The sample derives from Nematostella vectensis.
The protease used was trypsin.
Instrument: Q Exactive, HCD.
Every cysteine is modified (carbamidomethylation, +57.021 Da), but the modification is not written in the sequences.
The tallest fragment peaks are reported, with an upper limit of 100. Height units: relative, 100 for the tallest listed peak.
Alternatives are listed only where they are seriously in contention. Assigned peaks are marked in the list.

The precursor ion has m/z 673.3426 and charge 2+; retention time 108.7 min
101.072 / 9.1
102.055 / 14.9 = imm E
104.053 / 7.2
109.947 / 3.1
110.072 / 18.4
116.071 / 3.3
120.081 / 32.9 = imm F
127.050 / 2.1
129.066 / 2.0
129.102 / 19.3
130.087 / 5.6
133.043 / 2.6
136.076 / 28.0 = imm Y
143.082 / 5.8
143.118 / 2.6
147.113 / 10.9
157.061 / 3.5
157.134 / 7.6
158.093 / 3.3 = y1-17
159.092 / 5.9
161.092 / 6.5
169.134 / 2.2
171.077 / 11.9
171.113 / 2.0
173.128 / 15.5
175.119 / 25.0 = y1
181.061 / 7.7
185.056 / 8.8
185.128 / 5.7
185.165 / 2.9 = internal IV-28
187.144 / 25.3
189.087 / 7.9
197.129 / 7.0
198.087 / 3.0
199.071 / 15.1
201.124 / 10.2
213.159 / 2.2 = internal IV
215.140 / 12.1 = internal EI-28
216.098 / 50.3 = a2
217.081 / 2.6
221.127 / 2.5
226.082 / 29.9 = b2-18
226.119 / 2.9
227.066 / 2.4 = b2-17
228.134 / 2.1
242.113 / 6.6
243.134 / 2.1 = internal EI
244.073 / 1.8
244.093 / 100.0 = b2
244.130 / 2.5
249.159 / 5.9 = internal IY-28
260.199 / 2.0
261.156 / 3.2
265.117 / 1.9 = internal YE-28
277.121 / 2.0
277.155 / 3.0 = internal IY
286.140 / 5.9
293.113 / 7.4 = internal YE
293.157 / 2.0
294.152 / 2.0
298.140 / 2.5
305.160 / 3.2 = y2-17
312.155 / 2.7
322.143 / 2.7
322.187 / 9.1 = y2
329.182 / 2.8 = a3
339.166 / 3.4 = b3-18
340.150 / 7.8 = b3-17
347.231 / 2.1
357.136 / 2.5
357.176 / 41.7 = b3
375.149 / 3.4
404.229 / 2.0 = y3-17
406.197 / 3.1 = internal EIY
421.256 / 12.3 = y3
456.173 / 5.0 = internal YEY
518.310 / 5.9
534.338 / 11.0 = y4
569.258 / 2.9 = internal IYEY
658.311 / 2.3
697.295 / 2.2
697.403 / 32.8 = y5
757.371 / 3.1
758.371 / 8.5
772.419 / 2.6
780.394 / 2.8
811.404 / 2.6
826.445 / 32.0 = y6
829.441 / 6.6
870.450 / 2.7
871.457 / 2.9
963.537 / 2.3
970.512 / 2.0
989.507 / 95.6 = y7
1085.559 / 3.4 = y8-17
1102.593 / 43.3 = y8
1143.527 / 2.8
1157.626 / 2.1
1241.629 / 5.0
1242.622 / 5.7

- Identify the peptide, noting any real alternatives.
  NEIYEYIVFR
How sure: 99%